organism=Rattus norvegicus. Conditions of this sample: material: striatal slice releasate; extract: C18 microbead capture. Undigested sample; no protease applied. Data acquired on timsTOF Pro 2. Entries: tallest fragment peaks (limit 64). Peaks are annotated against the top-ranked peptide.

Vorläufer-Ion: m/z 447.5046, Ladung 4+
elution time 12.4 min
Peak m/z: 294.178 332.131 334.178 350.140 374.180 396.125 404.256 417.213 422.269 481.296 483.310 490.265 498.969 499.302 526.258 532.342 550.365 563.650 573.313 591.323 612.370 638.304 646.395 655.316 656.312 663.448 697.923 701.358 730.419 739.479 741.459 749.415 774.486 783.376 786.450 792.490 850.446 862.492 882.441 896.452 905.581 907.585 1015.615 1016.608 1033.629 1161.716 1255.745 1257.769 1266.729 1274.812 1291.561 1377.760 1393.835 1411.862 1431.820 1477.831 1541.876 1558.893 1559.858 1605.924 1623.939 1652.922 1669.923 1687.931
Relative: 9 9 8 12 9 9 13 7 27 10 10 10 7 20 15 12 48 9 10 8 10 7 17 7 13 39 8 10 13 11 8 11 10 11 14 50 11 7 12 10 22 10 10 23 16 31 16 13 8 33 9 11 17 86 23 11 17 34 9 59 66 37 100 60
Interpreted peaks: 294.178 y2+; 422.269 y3+; 550.365 y4+; 663.448 y5+; 792.490 y6+; 1033.629 y8+; 1161.716 y9+; 1274.812 y10+; 1411.862 y11+; 1558.893 y12+; 1687.931 y13+; 882.441 b7+; 404.256 y3-H2O+; 774.486 y6-H2O+; 1015.615 y8-H2O+; 1016.608 y8-NH3+; 1257.769 y10-NH3+; 697.923 y11-NH3++; 1541.876 y12-NH3+; 1623.939 y13-CH4SO+; 1669.923 y13-H2O+
Likeliest peptide: VEM(ox)HLKQIEIKKFK
Confidence: 0.99
Modified residues: oxidation on M3
Chemical formula: C82H139N21O21S
Monoisotopic mass: 1786.0175 Da
Error: -15.8 ppm
Intensity explained: 56%
Bond coverage: 12 of 13
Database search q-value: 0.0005
Taxon: Rattus norvegicus
Measured neutral mass: 1785.989 Da
Stretches of unproven order: F13-K14